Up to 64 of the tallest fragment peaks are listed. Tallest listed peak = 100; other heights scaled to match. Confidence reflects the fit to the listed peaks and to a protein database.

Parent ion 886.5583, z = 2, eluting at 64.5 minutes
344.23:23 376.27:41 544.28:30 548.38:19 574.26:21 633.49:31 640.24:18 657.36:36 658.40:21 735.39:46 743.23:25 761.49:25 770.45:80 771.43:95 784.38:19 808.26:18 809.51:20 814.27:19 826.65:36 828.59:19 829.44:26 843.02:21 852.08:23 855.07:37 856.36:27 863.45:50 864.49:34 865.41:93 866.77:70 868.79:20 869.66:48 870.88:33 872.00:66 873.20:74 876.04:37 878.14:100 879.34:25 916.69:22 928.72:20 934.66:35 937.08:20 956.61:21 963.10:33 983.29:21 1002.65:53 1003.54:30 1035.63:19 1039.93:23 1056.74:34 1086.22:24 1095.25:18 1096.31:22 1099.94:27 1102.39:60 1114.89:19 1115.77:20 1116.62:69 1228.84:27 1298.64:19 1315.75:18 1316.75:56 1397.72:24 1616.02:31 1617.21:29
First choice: (+229.16)-NISLLIQQGTVK(+229.16), very strong, 99%
PTMs: a TMT 6/10/11-plex tag on the N-terminus and a TMT 6/10/11-plex tag on K12
Elemental formula: C74[13C]8H144N18[15N]2O22
Error: +2.7 ppm
Intensity explained: 19%
Bond coverage: 8 of 11
Source protein: Lysosomal-trafficking regulator (Lyst, P97412)
Residues: 1299-1310
Organism: Mus musculus
Residues the ladder does not order: I6-Q7, G9-V11
Ion assignments:
b1: 344.23
y1: 376.27
b3: 544.28
y4: 633.49
b4-NH3: 640.24
b4: 657.36
y5: 761.49
b5: 770.45
y7: 1002.65
y7+i: 1003.54
y8: 1115.77
y9: 1228.84
y10: 1315.75

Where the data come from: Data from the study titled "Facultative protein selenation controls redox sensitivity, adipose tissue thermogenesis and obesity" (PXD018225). Species sampled: Mus musculus. Proteins were subjected to digestion with trypsin. Peptides were fragmented with CID and the spectra were recorded on LTQ Orbitrap Velos. MS2 resolution: low (0.5 m/z tolerance).